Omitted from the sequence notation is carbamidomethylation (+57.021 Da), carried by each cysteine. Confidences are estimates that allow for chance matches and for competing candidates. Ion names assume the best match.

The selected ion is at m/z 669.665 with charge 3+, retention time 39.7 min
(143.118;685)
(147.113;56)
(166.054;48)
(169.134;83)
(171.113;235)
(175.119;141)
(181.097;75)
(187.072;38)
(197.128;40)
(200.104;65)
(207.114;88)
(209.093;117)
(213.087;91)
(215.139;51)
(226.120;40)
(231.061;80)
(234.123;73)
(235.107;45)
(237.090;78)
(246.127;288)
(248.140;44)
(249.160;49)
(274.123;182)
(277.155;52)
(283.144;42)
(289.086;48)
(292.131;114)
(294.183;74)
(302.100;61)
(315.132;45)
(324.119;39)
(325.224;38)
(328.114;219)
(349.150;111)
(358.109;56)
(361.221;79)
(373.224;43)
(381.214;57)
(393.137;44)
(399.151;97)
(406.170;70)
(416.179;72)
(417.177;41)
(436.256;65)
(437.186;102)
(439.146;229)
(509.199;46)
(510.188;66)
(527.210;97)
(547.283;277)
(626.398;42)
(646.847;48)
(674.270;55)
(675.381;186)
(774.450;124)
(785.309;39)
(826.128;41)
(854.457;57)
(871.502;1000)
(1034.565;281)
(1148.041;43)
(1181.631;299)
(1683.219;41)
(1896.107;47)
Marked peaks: 175.12 = y1 +R; 361.22 = y3 +SV; 547.28 = y5 +GE; 675.38 = y6 +K; 774.45 = y7 +V; 871.50 = y8 +P; 436.26 = y8^2; 1034.57 = y9 +Y; 1181.63 = y10 +F; 171.11 = b2 +GI; 143.12 = a2; 169.13 = internal-PV-CO; 187.07 = internal-DA; 197.13 = internal-PV; 200.10 = internal-AQ; 213.09 = internal-PD; 231.06 = internal-DD; 302.10 = internal-DDA; 315.13 = internal-DAQ; 325.22 = internal-PVK; 328.11 = internal-PDD; 399.15 = internal-PDDA; 527.21 = internal-PDDAQ
Candidate: GIEPDDAQFYPVKGESVR
Est. probability: 0.99
Mods: none
Formula: C89H135N23O30
Calculated mass: 2005.9745 Da
Matched intensity: 59%
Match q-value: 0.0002
Organism: Madurella mycetomatis
Precursor neutral mass: 2005.973 Da
Termini: one end was not made by the enzyme

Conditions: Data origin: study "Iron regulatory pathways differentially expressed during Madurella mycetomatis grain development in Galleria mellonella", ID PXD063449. Taxonomy: Madurella mycetomatis. Conditions of this sample: strain: MM55; material: mycelia; treatment: iron limitation; time: 7 days; medium: iron-deplete yeast nitrogen base with glucose and glutamine, pH 6.5; extract: SDS lysate, FASP tryptic digest. Proteolysis was carried out with trypsin. The fragmentation method was HCD, and the measurements were made on Q Exactive.